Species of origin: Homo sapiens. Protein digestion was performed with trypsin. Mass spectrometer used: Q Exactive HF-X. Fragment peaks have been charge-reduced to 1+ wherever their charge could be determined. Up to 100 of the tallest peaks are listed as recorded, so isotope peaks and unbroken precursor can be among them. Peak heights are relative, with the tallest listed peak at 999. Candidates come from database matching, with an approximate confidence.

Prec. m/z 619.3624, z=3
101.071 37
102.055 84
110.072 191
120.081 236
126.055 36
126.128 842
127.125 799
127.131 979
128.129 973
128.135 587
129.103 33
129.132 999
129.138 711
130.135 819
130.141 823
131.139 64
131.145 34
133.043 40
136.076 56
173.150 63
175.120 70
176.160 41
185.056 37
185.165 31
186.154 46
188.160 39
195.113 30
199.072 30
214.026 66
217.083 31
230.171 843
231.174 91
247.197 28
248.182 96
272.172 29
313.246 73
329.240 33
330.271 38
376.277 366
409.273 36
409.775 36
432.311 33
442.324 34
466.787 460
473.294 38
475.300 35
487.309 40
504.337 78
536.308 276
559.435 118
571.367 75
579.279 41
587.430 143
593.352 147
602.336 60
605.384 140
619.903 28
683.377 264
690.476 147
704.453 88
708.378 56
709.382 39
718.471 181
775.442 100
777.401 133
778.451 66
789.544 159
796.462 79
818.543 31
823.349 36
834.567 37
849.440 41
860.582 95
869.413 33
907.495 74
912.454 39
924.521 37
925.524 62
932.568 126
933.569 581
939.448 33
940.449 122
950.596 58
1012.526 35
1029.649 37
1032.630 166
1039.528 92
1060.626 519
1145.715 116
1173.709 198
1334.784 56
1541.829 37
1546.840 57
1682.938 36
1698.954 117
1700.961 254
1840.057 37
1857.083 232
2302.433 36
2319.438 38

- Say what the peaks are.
  - 376.277: y(1) +K[+229.1629]
- 536.308: y(2) +C[+57.0215]
- 683.377: y(3) +F
- 796.462: y(4) +L
- 924.521: y(5) +Q
- 587.430: b(1) +[+229.1629]-K[+229.1629]
- 718.471: b(2) +M
- 409.273: b(3)(2+) +V
- 932.568: b(4) +D
- 466.787: b(4)(2+)
- 1060.626: b(5) +Q
- 1173.709: b(6) +L
- 778.451: y(4)-H2O
- 907.495: y(5)-NH3
- 559.435: a(1)
- 690.476: a(2)
- 789.544: a(3)
- 1032.630: a(5)
- 1145.715: a(6)
- 101.071: Q immonium
- 120.081: F immonium
- 133.043: C(cam) immonium
- 230.171: whole tag
- 126.128: reporter
- 127.125: reporter
- 127.131: reporter
- 128.129: reporter
- 128.135: reporter
- 129.132: reporter
- 129.138: reporter
- 130.135: reporter
- 130.141: reporter
- 131.139: reporter
- 131.145: reporter
- 231.174: whole tag iso1
- 409.775: b(3)(2+) iso1

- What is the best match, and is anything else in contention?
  {"[+229.1629]-K[+229.1629]MVDQLFC[+57.0215]K[+229.1629]": "confident"}

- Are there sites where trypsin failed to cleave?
  n = 1; after K1.